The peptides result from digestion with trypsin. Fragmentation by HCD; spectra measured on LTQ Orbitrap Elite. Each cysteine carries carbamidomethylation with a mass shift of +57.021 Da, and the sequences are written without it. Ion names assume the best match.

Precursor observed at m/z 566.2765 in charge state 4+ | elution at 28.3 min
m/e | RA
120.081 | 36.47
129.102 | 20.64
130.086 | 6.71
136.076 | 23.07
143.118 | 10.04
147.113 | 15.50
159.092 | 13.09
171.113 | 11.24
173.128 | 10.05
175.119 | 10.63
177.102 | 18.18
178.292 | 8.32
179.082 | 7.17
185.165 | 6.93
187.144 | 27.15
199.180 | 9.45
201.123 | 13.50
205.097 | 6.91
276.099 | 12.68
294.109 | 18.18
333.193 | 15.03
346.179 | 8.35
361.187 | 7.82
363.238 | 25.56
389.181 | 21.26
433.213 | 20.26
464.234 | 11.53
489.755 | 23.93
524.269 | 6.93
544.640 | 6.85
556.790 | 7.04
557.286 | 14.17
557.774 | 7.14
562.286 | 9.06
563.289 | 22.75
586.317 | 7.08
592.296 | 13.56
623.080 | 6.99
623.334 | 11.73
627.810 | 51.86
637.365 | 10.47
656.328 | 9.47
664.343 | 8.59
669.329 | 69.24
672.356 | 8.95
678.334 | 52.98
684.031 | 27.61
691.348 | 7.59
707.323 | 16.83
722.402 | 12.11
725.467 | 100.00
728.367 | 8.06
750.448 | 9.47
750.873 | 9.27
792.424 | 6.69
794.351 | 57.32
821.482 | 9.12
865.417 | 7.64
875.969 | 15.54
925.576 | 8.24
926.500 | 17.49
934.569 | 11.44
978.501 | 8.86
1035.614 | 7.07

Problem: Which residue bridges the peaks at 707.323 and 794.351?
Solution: The separation is 87.028, consistent with serine (S) at residue mass 87.032.

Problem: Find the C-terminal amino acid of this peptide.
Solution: Lysine (K)

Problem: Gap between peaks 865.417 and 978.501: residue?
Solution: gap=113.084; residue=leucine or isoleucine (L/I); residue mass=113.084

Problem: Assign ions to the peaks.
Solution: [(120.08, "F immonium"), (129.10, "y1-H2O"), (130.09, "y1-NH3"), (147.11, "y1"), (159.09, "W immonium"), (173.13, "int LS-CO"), (201.12, "int LS"), (333.19, "y2"), (433.21, "b7++"), (464.23, "y3"), (489.76, "b8++"), (563.29, "b9++"), (592.30, "y4"), (627.81, "b10++"), (669.33, "b11-H2O++"), (678.33, "b11++"), (707.32, "y5"), (794.35, "y6"), (865.42, "b7"), (978.50, "b8")]

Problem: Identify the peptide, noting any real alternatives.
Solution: LREEAEHLFETLSDQMWK
Probability correct: 99%

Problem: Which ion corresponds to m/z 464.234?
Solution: m/z 464.234 represents y3, namely the last 3 residues (MWK), charge 1+.

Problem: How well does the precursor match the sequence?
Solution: The theoretical value, m/z 566.2769, yields a relative error of -0.8 ppm.